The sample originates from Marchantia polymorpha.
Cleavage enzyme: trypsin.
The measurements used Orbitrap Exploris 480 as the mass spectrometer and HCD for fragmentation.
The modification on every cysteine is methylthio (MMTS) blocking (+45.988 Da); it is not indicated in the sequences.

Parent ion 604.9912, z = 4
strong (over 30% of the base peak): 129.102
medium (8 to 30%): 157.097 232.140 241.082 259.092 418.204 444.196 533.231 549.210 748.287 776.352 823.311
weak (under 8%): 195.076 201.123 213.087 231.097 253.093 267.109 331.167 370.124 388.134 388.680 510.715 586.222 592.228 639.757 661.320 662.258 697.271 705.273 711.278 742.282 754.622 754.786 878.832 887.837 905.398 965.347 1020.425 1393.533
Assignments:
232.140 → y2
418.204 → y4
533.231 → y5
661.320 → y6
331.167 → y6 2+
776.352 → y7
388.680 → y7 2+
905.398 → y8
1020.425 → y9
510.715 → y9 2+
639.757 → y11 2+
1393.533 → y12
697.271 → y12 2+
754.786 → y13 2+
823.311 → y14 2+
549.210 → y14 3+
887.837 → y15 2+
592.228 → y15 3+
711.278 → y18 3+
157.097 → b2
748.287 → b20 3+
444.196 → y8-H2O 2+
129.102 → a2
231.097 → internal-EE-CO
241.082 → internal-EE-H2O
253.093 → internal-HD
259.092 → internal-EE
267.109 → internal-EH
370.124 → internal-EEE-H2O
388.134 → internal-EEE
Possible peptides:
1. GVEEEVEHDDEEDEDKDGEGR | 0.99
Modifications: none; Theoretical neutral mass: 2415.9422 Da; Bond coverage: 15 of 20; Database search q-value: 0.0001; Precursor neutral mass: 2415.936 Da; Order not shown by the fragments: G1-V2, E4-V6, G18-E19